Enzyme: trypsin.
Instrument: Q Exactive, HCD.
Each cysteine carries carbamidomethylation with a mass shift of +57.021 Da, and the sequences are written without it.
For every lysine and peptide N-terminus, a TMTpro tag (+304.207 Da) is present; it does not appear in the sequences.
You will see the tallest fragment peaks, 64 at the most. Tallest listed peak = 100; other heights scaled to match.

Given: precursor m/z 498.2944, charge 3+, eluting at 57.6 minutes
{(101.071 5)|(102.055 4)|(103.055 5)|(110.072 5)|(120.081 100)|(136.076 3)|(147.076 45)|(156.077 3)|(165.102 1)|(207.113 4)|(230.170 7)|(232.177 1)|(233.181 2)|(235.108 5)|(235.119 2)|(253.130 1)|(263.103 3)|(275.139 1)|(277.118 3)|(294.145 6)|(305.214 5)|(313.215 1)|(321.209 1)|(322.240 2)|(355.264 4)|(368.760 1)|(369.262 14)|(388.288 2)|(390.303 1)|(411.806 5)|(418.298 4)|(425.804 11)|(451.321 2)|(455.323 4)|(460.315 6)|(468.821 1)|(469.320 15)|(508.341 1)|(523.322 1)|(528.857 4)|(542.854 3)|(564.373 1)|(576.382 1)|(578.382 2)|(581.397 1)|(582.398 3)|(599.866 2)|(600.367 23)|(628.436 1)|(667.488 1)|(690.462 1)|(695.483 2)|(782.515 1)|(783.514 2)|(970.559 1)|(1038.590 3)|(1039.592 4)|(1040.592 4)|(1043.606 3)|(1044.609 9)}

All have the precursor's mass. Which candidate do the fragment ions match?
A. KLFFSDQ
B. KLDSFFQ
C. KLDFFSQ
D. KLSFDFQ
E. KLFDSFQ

D - KLSFDFQ. Number of matched b and y ions: 3 for A, 5 for B, 3 for C, 7 for D and 5 for E.

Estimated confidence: 0.98
Labelled peaks: {"Imm-Q": 101.071, "Imm-F": 120.081, "y1": 147.076, "SF-CO internal": 207.113, "SF internal": 235.108, "FD internal": 263.103, "y2-NH3": 277.118, "y2": 294.145, "intact tag": 305.214, "b1(2+)": 369.262, "b2(2+)": 425.804, "b3-H2O(2+)": 460.315, "b3(2+)": 469.320, "b4(2+)": 542.854, "b5(2+)": 600.367}